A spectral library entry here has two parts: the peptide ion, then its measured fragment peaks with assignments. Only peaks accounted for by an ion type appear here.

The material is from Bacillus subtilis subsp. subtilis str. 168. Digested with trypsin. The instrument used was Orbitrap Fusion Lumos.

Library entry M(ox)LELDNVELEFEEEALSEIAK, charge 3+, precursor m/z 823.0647
547.31 → 100 <y5>
989.51 → 75 <y9>
960.43 → 65 <b8>
1265.62 → 63 <y11>
660.39 → 62 <y6>
1202.56 → 60 <b10>
731.43 → 57 <y7>
860.47 → 55 <y8>
460.28 → 54 <y4>
831.39 → 46 <b7>
218.15 → 42 <y2>
277.12 → 40 <internal EF>
1073.52 → 38 <b9>
259.09 → 36 <internal EE>
1118.56 → 35 <y10>
633.32 → 30 <y11++>
1394.67 → 27 <y12>
331.23 → 27 <y3>
503.25 → 22 <b4>
406.16 → 22 <internal EFE>
732.32 → 20 <b6>
243.13 → 19 <internal LE>
390.17 → 15 <b3>
249.12 → 14 <internal EF-CO>
Estimated probability: 0.99

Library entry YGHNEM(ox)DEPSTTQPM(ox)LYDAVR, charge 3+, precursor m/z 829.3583
980.49 → 100 <y8>
490.75 → 66 <y8++>
916.49 → 43 <y8-CH4SO>
992.34 → 38 <b8>
753.79 → 19 <b13++>
744.79 → 13 <b13-H2O++>
623.31 → 13 <y5>
1506.58 → 12 <b13>
680.76 → 12 <b12-H2O++>
736.40 → 12 <y6>
747.87 → 11 <y13++>
345.22 → 11 <y3>
630.24 → 9 <b11-H2O++>
863.30 → 8 <b7>
1108.54 → 8 <y9>
460.25 → 7 <y4>
515.25 → 7 <internal PSTTQ>
545.20 → 7 <b9++>
545.77 → 7 <y9-H2O++>
245.10 → 7 <internal PM(ox)>
928.34 → 6 <b8-CH4SO>
1176.43 → 6 <b10>
185.09 → 6 <internal PS>
230.11 → 6 <internal TQ>
823.69 → 5 <prec-NH3+++>
1209.59 → 5 <y10>
883.43 → 5 <y7>
496.67 → 5 <b8++>
458.75 → 5 <y8-CH4SO++>
588.72 → 5 <b10++>
601.24 → 5 <b5>
175.12 → 4 <y1>
639.24 → 4 <b11++>
Estimated probability: 0.99

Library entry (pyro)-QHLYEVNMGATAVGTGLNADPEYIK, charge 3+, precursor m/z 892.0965
649.36 → 100 <y5>
1277.64 → 76 <y12>
886.10 → 73 <prec-H2O+++>
1119.57 → 65 <y10>
949.46 → 54 <y8>
641.29 → 48 <b12-H2O++ isotope>
640.79 → 48 <b12-H2O++>
654.29 → 37 <b5>
1298.58 → 33 <b12>
1397.65 → 31 <b13>
764.38 → 31 <y6>
605.27 → 29 <b11-H2O++>
699.33 → 28 <b13++>
1209.53 → 28 <b11-H2O>
1220.62 → 25 <y11>
999.44 → 25 <b8 isotope>
835.42 → 25 <y7>
998.44 → 23 <b8>
1227.55 → 23 <b11>
362.18 → 23 <b3>
753.36 → 21 <b6>
610.81 → 20 <y11++>
1376.70 → 20 <y13>
614.28 → 20 <b11++>
867.40 → 20 <b7>
1126.50 → 20 <b10>
955.96 → 19 <b19++>
249.10 → 19 <b2>
1280.57 → 19 <b12-H2O>
1062.55 → 18 <y9>
260.20 → 17 <y2>
528.74 → 17 <b9++ isotope>
525.24 → 15 <b4>
528.23 → 15 <b9++>
863.42 → 14 <b17++>
Estimated probability: 0.99